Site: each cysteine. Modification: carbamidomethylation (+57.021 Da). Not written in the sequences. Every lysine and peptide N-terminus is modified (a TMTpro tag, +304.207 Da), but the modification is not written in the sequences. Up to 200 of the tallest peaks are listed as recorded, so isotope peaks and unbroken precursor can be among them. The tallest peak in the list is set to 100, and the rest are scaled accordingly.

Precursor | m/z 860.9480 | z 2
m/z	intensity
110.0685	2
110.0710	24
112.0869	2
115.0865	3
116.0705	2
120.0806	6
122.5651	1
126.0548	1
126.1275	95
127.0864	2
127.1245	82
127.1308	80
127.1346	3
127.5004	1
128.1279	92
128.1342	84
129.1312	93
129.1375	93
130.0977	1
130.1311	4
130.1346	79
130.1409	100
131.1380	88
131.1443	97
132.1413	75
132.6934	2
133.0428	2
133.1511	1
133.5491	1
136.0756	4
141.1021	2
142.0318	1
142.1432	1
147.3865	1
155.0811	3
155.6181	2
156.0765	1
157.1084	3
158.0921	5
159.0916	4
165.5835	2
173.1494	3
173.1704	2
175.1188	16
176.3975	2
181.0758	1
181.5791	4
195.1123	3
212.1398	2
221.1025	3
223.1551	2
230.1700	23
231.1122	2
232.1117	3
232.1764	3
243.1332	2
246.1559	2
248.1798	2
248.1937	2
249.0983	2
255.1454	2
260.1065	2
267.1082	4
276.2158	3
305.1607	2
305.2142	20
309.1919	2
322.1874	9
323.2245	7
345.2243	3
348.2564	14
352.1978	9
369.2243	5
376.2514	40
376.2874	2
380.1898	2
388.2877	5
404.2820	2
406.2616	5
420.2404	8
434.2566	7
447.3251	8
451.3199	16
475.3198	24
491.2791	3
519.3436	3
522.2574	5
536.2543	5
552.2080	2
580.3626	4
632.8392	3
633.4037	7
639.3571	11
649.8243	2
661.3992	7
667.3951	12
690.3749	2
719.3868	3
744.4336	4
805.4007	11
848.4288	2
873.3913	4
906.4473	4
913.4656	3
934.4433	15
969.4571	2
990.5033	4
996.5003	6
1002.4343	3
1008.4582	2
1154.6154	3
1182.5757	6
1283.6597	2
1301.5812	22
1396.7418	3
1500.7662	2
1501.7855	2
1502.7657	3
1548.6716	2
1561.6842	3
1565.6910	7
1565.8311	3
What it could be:
#1 AVWM(+15.99)MDSEK 95%
PTMs: oxidation on M4
Elemental formula: C63[13C]14H123N13[15N]4O22S2
Calculated mass: 1719.8821 Da
Error: -0.4 ppm
Share of listed intensity explained: 77%
Bond coverage: 7 of 8
Protein: E3 ubiquitin-protein ligase NEDD4 (Nedd4, P46935)
Position in protein: 798-806
What each peak is: {"451.3199": "y(1)", "580.3626": "y(2)", "667.3951": "y(3)", "913.4656": "y(5)", "376.2514": "b(1)", "475.3198": "b(2)", "661.3992": "b(3)", "996.5003": "y(6)-CH4SO", "1182.5757": "y(7)-CH4SO", "744.4336": "b(4)-CH4SO", "990.5033": "b(6)-CH4SO", "348.2564": "a(1)", "447.3251": "a(2)", "633.4037": "a(3)", "159.0916": "imm(W)", "305.2142": "tag ion", "126.1275": "reporter ion", "127.1245": "reporter ion", "127.1308": "reporter ion", "127.1346": "reporter ion", "128.1279": "reporter ion", "128.1342": "reporter ion", "129.1312": "reporter ion", "129.1375": "reporter ion", "130.1311": "reporter ion", "130.1346": "reporter ion", "130.1409": "reporter ion", "131.1380": "reporter ion", "131.1443": "reporter ion", "132.1413": "reporter ion", "133.1511": "reporter ion"}

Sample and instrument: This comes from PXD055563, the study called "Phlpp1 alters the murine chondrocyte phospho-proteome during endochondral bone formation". The sample is from Mus musculus. Sample conditions: material: chondrocytes; extract: total protein (unenriched); fraction: 08. Peptides were generated by digestion with trypsin. Acquisition was done on Orbitrap Fusion Lumos.